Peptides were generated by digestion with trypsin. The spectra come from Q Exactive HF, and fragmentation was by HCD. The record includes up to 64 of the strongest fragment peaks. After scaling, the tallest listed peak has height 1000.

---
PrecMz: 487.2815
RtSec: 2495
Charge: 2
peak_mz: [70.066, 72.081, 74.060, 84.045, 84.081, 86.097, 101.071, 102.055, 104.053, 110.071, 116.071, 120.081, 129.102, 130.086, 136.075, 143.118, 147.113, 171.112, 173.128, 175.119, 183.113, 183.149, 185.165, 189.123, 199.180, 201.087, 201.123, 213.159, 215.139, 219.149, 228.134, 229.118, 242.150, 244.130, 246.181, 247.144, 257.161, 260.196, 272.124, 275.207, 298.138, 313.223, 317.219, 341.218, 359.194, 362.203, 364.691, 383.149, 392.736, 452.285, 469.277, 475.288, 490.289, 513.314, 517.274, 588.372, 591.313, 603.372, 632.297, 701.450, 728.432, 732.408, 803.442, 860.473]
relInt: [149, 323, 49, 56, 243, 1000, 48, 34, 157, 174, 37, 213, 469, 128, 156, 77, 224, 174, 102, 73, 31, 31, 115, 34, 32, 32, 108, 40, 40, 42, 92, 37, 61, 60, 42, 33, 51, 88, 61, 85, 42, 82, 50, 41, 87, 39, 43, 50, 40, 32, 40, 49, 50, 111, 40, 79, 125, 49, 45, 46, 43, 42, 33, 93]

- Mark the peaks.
  147.113 -> y1 | 260.196 -> y2 | 490.289 -> y4 | 603.372 -> y5 | 732.408 -> y6 | 803.442 -> y7 | 860.473 -> y8 | 171.112 -> b2 | 242.150 -> b3 | 129.102 -> y1-H2O | 130.086 -> y1-NH3 | 143.118 -> a2 | 74.060 -> T immonium | 84.045 -> E-H2O immonium | 84.081 -> K-NH3 immonium | 86.097 -> L/I immonium | 102.055 -> E immonium

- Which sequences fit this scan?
  LGAELTELK, probability 99%

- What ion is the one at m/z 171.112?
  The m/z 171.112 peak is b2, meaning the first 2 residues (LG), charge 1+.

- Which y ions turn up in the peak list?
  y1, y2, y4, y5, y6, y7 and y8.